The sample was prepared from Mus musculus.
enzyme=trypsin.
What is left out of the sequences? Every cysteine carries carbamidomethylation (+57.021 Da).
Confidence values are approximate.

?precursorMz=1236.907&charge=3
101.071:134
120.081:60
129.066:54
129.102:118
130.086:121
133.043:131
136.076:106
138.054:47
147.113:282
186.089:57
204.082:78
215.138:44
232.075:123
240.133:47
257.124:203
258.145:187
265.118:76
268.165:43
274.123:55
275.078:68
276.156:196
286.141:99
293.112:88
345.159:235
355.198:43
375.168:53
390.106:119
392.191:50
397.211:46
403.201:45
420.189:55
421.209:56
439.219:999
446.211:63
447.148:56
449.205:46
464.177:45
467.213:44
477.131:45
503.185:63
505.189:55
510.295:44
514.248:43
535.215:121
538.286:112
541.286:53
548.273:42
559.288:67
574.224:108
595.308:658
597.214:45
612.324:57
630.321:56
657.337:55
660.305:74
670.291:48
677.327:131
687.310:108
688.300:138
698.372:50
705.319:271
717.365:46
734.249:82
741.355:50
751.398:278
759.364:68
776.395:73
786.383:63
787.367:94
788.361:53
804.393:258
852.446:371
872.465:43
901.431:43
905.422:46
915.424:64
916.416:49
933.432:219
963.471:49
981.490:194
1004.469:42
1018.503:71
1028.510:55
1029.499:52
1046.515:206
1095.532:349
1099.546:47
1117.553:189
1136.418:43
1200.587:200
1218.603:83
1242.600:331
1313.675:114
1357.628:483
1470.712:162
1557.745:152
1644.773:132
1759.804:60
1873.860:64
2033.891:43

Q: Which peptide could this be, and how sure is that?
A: AGQYDGLVELATICALCNDSSLDFNETK(+27.99)GVYEK, 90%

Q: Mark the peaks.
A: 101.071 -> a(2)+, 120.081 -> imm(F), 129.066 -> b(2)+, 129.102 -> y(1)-H2O+, 130.086 -> y(1)-NH3+, 133.043 -> imm(C(cam)), 136.076 -> imm(Y), 147.113 -> y(1)+, 186.089 -> GQ internal, 204.082 -> CA-CO internal, 215.138 -> TI internal, 232.075 -> CA internal, 257.124 -> b(3)+, 258.145 -> y(2)-H2O+, 265.118 -> YE-CO internal, 274.123 -> IC internal, 276.156 -> y(2)+, 286.141 -> DGL internal, 293.112 -> YE internal, 345.159 -> ICA internal, 375.168 -> TIC internal, 390.106 -> CND internal, 392.191 -> a(4)+, 420.189 -> b(4)+, 421.209 -> y(3)-H2O+, 439.219 -> y(3)+, 446.211 -> ATIC internal, 449.205 -> YDGL internal, 464.177 -> GQYD internal, 505.189 -> CALC internal, 535.215 -> b(5)+, 538.286 -> y(4)+, 548.273 -> y(9)++, 574.224 -> b(6)-H2O+, 595.308 -> y(5)+, 677.327 -> a(7)+, 687.310 -> b(7)-H2O+, 688.300 -> b(7)-NH3+, 705.319 -> b(7)+, 751.398 -> y(6)+, 776.395 -> a(8)+, 786.383 -> b(8)-H2O+, 787.367 -> b(8)-NH3+, 804.393 -> b(8)+, 852.446 -> y(7)+, 915.424 -> b(9)-H2O+, 933.432 -> b(9)+, 963.471 -> y(8)-H2O+, 981.490 -> y(8)+, 1028.510 -> b(10)-H2O+, 1046.515 -> b(10)+, 1095.532 -> y(9)+, 1099.546 -> b(11)-H2O+, 1117.553 -> b(11)+, 1200.587 -> b(12)-H2O+, 1218.603 -> b(12)+, 1242.600 -> y(10)+, 1313.675 -> b(13)-H2O+, 1357.628 -> y(11)+, 1470.712 -> y(12)+, 1557.745 -> y(13)+, 1644.773 -> y(14)+, 1759.804 -> y(15)+, 1873.860 -> y(16)+, 2033.891 -> y(17)+

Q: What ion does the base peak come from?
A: Assignment for m/z 439.219: y(3)+, i.e. the last 3 residues (YEK), charge 1+.

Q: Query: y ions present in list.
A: y1, y2, y3, y4, y5, y6, y7, y8, y9, y10, y11, y12, y13, y14, y15, y16 and y17.

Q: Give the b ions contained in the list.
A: b2, b3, b4, b5, b7, b8, b9, b10, b11 and b12.

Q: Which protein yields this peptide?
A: Sarcoplasmic/endoplasmic reticulum calcium ATPase 1 (Atp2a1, Q8R429), residues 404 to 436.